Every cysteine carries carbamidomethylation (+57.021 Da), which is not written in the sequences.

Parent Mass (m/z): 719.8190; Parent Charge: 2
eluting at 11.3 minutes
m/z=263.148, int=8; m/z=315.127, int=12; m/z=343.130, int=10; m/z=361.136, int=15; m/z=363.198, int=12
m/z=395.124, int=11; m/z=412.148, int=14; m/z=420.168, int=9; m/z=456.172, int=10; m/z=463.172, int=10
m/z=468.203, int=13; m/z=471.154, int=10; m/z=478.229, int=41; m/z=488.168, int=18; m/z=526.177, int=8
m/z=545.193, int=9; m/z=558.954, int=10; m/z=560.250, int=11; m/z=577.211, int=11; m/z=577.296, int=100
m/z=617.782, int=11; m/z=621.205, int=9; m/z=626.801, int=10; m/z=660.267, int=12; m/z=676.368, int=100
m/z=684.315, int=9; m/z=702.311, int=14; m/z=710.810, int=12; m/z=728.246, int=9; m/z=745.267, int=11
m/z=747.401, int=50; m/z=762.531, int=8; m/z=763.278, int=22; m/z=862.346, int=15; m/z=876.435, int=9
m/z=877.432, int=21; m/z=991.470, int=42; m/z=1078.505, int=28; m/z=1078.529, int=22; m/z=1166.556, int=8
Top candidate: ADSSSDEAVVDTSR (0.99)
Monoisotopic mass: 1437.6219 Da | Bond coverage: 7 of 13 | Neutral mass: 1437.623 Da | Residues whose order the peaks leave open: A1-S4, D6-E7, T12-R14
Explained peaks:
361.136,b4
363.198,y3
478.229,y4
577.296,y5
617.782,y12-H2O^2+
676.368,y6
710.810,p-H2O^2+
745.267,b8-H2O
747.401,y7
763.278,b8
862.346,b9
991.470,y9
1078.505,y10

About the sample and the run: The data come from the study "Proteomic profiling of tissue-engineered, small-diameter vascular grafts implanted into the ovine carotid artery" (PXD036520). The analysed material came from Ovis aries. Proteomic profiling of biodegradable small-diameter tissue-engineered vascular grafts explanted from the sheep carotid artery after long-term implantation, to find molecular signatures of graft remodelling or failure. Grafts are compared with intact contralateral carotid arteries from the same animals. The protease here was trypsin. Analysis was carried out on timsTOF Pro.